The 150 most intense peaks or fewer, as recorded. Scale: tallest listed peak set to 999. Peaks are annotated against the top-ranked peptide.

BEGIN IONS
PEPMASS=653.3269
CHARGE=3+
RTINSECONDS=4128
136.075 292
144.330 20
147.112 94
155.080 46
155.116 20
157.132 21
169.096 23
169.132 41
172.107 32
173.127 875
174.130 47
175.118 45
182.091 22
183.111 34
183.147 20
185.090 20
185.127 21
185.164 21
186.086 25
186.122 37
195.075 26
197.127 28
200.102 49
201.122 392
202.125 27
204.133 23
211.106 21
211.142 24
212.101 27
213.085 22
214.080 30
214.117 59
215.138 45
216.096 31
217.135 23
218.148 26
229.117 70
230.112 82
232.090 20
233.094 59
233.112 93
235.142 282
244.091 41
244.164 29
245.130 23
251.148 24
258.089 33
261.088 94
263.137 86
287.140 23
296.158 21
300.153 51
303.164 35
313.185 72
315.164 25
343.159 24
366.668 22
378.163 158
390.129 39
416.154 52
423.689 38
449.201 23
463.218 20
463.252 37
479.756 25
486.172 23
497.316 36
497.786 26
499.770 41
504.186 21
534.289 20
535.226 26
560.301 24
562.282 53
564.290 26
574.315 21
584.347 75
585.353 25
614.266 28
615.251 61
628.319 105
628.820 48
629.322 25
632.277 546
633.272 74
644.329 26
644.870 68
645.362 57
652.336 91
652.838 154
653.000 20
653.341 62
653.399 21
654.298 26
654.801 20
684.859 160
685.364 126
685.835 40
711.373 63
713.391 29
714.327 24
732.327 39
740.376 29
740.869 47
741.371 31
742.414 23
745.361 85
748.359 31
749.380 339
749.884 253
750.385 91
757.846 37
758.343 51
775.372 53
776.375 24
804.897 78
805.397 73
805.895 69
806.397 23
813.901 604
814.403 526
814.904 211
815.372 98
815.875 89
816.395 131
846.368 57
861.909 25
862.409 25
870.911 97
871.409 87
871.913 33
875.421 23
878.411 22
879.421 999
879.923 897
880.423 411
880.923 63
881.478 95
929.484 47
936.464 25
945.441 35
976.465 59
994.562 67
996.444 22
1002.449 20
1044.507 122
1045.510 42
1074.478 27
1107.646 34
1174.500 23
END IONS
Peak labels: y1 at 147.112, y2 at 244.164, y4 at 497.316, y5 at 584.347, y6 at 713.391, y8(2+) at 499.770, y9(2+) at 564.290, y10(2+) at 628.319, y11(2+) at 684.859, y12(2+) at 749.380, y13(2+) at 813.901, y14(2+) at 879.421, b2 at 201.122, y12-H2O(2+) at 740.376, y12-NH3(2+) at 740.869, y13-H2O(2+) at 804.897, y14-NH3(2+) at 870.911, b2-H2O at 183.111, a2 at 173.127, internal SP at 185.090, internal LM-CO at 217.135, internal ME-CO at 233.094, internal LM at 245.130, internal ME at 261.088, internal MEE at 390.129, a2 isotope at 174.130, b2 isotope at 202.125, y5 isotope at 585.353, y10(2+) isotope at 628.820, y10(2+) 2nd isotope at 629.322, y11(2+) isotope at 685.364, y12-NH3(2+) isotope at 741.371, y12(2+) isotope at 749.884, y12(2+) 2nd isotope at 750.385, y13-H2O(2+) isotope at 805.397, y13-H2O(2+) 2nd isotope at 805.895, y13-H2O(2+) 3rd isotope at 806.397, y13(2+) isotope at 814.403, y13(2+) 2nd isotope at 814.904, y14-NH3(2+) isotope at 871.409, y14-NH3(2+) 2nd isotope at 871.913, y14(2+) isotope at 879.923, y14(2+) 2nd isotope at 880.423, y14(2+) 3rd isotope at 880.923
Best candidate: SLMEEIQEREESPRPK, probability 0.99
Modified residues: none
Elemental formula: C81H136N24O30S
Calculated mass: 1956.9575 Da
Share of listed intensity explained: 58%
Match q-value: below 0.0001
Taxon: Sparus aurata

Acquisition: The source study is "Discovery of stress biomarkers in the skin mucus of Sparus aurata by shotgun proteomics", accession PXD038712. Sample species: Sparus aurata. Experimental condition: material: skin mucus; treatment: hypoxia. The enzyme used for digestion was trypsin. The measurements were made on Q Exactive.